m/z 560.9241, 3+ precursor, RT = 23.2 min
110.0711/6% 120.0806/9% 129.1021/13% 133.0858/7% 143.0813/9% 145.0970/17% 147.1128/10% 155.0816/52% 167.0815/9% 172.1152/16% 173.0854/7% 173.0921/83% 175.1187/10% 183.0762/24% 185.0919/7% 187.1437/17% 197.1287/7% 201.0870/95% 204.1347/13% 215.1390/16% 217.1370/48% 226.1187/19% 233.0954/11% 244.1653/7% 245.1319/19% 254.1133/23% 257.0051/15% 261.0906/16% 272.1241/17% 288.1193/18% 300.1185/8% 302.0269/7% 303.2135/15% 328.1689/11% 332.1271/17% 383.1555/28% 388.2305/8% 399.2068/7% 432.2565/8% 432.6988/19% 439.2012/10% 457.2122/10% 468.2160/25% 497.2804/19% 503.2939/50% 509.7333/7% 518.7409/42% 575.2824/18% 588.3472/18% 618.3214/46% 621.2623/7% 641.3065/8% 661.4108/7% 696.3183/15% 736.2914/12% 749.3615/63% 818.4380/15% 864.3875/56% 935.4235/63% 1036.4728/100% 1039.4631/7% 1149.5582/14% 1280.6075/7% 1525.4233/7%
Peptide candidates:
  EAAEMLTADMDAERK, very high
PTMs: none; Molecular formula: C67H113N19O27S2; Calculated monoisotopic mass: 1679.7495 Da; Cleavages seen: 13 of 14
Fragment assignments:
110.0711/6%[unknown] 120.0806/9%[unknown] 129.1021/13%[y1-18] 133.0858/7%[unknown] 143.0813/9%[int. AA] 145.0970/17%[unknown] 147.1128/10%[y1] 155.0816/52%[unknown] 167.0815/9%[unknown] 172.1152/16%[unknown] 173.0854/7%[unknown] 173.0921/83%[a2] 175.1187/10%[unknown] 183.0762/24%[b2-18] 185.0919/7%[unknown] 187.1437/17%[int. LT-28] 197.1287/7%[int. LT-18] 201.0870/95%[b2] 204.1347/13%[unknown] 215.1390/16%[int. LT] 217.1370/48%[int. ML-28] 226.1187/19%[unknown] 233.0954/11%[int. EM-28] 244.1653/7%[unknown] 245.1319/19%[int. ML] 254.1133/23%[b3-18] 257.0051/15%[unknown] 261.0906/16%[int. EM] 272.1241/17%[b3] 288.1193/18%[int. TAD] 300.1185/8%[unknown] 302.0269/7%[unknown] 303.2135/15%[y2] 328.1689/11%[unknown] 332.1271/17%[int. AEM] 383.1555/28%[b4-18] 388.2305/8%[unknown] 399.2068/7%[unknown] 432.2565/8%[y3] 432.6988/19%[y7^2] 439.2012/10%[unknown] 457.2122/10%[unknown] 468.2160/25%[y8^2] 497.2804/19%[unknown] 503.2939/50%[y4] 509.7333/7%[y9-18^2] 518.7409/42%[y9^2] 575.2824/18%[y10^2] 588.3472/18%[unknown] 618.3214/46%[y5] 621.2623/7%[unknown] 641.3065/8%[unknown] 661.4108/7%[unknown] 696.3183/15%[y12-18^2] 736.2914/12%[unknown] 749.3615/63%[y6] 818.4380/15%[unknown] 864.3875/56%[y7] 935.4235/63%[y8] 1036.4728/100%[y9] 1039.4631/7%[unknown] 1149.5582/14%[y10] 1280.6075/7%[y11] 1525.4233/7%[unknown]

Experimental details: Proteolysis: trypsin. Data acquired on Q Exactive.